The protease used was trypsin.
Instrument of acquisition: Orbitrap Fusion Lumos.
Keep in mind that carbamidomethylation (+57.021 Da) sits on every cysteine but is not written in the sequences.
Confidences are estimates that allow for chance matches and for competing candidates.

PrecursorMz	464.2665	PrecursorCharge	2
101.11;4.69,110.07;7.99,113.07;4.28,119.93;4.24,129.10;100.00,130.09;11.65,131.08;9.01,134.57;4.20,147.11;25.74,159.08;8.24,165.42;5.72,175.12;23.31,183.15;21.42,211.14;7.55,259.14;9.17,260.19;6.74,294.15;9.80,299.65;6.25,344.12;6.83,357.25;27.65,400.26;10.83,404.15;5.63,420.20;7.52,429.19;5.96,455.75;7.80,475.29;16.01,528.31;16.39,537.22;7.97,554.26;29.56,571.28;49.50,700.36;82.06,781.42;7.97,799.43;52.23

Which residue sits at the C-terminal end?
K (lysine).

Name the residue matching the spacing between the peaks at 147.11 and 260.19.
That is a gap of 113.08, so it matches leucine or isoleucine (L/I) (residue mass 113.08).

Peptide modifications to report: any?
No, there is none to report.

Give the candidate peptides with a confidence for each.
{"KVGDGNPLK": "almost certain"}

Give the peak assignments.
[(101.11, "a1"), (129.10, "y1-H2O"), (130.09, "y1-NH3"), (147.11, "y1"), (211.14, "b2-NH3"), (260.19, "y2"), (344.12, "internal-GDGN"), (357.25, "y3"), (455.75, "parent-NH3++"), (528.31, "y5"), (554.26, "b6-NH3"), (571.28, "b6"), (700.36, "y7"), (781.42, "b8"), (799.43, "y8")]

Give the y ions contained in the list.
y1, y2, y3, y5, y7 and y8.

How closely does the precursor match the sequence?
The theoretical value, m/z 464.2665, yields a relative error of -0.1 ppm.

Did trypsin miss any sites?
After K1; 1 in total.

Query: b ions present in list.
b6 and b8.